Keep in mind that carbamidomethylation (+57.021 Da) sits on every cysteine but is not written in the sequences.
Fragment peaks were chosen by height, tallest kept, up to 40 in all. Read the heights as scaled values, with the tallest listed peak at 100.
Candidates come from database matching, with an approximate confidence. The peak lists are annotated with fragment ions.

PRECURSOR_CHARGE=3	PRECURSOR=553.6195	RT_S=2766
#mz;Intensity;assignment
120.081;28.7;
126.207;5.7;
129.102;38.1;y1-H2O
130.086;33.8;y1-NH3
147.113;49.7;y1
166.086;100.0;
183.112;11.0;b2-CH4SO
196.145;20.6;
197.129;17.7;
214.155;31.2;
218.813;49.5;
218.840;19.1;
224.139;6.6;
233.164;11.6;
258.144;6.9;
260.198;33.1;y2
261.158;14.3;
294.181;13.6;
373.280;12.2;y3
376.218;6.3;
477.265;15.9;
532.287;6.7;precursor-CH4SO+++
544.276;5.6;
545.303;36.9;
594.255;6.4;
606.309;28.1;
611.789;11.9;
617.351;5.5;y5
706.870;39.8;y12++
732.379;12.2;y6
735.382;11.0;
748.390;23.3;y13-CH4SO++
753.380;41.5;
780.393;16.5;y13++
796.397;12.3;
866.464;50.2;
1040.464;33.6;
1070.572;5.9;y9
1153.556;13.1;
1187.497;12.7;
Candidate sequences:
#1 VM(ox)GERPIQDEDILK, 99%
Mods: oxidation on M2 | Calculated mass: 1657.8345 Da | Mass error: +1.3 ppm | Intensity explained: 32% | Source protein: Fat-body protein 1 (Fbp1, Q04691) | Position in protein: 533-546 | Organism: Drosophila melanogaster
Probable second peptide in the scan: QILFETTQK [z=2] - y3 376.218, y4 477.265, y5 606.309, y6 753.380, y7 866.464

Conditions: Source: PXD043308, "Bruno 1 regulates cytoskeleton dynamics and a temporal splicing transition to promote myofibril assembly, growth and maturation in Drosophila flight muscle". The sample was prepared from Drosophila melanogaster. Experimental condition: material: flight muscle. The protease used was trypsin. Precursors were fragmented using HCD; instrument: Q Exactive HF.